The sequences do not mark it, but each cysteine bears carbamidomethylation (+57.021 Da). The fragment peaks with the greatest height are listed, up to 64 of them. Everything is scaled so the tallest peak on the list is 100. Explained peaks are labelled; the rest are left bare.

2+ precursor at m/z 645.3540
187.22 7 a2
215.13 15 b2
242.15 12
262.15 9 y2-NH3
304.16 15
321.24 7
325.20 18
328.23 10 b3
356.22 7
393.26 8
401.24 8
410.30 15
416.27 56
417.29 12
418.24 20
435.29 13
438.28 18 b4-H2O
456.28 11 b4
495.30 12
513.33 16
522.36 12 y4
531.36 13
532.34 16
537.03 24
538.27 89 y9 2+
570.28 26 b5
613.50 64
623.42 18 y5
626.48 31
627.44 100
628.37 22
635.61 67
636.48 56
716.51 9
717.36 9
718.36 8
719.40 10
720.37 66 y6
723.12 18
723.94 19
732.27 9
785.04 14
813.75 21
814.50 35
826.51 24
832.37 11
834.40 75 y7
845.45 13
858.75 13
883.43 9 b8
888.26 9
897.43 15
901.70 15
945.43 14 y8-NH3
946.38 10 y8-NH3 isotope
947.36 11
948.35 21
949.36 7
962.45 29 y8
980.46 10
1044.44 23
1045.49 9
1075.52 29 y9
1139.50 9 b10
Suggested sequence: TIIQNPTDQQK[Label:2H(4)]
Match confidence: 99%
Next best: nothing close
Mods: a SILAC label on K11
Elemental formula: C54H88[2H]4N16O20
Theoretical neutral mass: 1288.6925 Da
Precursor mass error: +0.7 ppm
Explained intensity: 32%
Bonds covered: 8 of 10
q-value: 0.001
Protein match: Proliferation-associated protein 2G4 (PA2G4, Q9UQ80)
Protein positions: 200-210
Taxon: Homo sapiens
Neutral mass: 1288.693 Da
Order not shown by the fragments: T1-I2

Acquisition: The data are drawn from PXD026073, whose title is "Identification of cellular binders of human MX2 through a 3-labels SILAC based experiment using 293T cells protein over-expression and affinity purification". Origin (species): Homo sapiens. Experimental condition: strain: 293T; material: cell lysate; extract: streptavidin affinity purification. Digestion enzyme: trypsin. Spectra from LTQ Orbitrap Velos. Expect fragment mass errors of up to 0.5 m/z.